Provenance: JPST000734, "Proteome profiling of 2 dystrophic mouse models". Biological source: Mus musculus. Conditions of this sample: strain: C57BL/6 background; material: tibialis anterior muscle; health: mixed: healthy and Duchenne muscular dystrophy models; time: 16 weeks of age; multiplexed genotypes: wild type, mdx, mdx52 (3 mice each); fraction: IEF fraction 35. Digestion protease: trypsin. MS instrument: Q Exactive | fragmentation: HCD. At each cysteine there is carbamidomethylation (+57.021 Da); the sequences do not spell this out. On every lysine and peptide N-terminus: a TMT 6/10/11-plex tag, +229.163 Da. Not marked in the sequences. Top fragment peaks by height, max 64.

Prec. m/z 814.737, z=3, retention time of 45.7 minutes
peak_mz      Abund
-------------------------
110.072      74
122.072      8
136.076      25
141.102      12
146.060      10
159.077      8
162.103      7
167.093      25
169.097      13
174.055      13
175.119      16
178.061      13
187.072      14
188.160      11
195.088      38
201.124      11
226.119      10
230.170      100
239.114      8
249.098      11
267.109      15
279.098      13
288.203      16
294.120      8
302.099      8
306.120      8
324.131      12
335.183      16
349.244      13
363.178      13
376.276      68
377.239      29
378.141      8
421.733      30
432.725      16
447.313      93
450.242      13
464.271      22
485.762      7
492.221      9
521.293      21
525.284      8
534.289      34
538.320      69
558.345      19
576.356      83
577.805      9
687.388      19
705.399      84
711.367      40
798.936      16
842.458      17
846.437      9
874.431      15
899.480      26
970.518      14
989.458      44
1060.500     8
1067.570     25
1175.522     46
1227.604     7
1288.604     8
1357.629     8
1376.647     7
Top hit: FSGW[Trp->Kynurenin]YDADLSPAGHEEAK
Match confidence: high, 90%
Chemical formula: C104[13C]8H162N24[15N]2O35
Monoisotopic mass: 2441.1905 Da
Matched intensity: 84%
Organism: Mus musculus
Neutral mass: 2441.189 Da
Residues whose order the peaks leave open: none
Labelled peaks: y1 (376.276); y2 (447.313); y3 (576.356); y4 (705.399); y5 (842.458); y5++ (421.733); y6 (899.480); y6++ (450.242); y7 (970.518); y7++ (485.762); y8 (1067.570); y8++ (534.289); y9++ (577.805); b1 (377.239); b2 (464.271); b3 (521.293); b4 (711.367); b5 (874.431); b6 (989.458); b7 (1060.500); b8 (1175.522); b9 (1288.604); y3-H2O (558.345); y4-H2O (687.388); y8-H2O++ (525.284); b10-H2O (1357.629); a1 (349.244); a5 (846.437); internal PA-CO (141.102); internal DA-CO (159.077); internal GH-CO (167.093); internal PA (169.097); internal DA (187.072); internal GH (195.088); internal LS (201.124); internal PAG (226.119); internal HE-CO (239.114); internal HE-H2O (249.098); internal HE (267.109); internal YD (279.098); internal DAD (302.099); internal GHE-H2O (306.120); internal GHE (324.131); internal PAGH (363.178); internal PAGHE (492.221); imm H (110.072); imm Y (136.076); tag ion (230.170)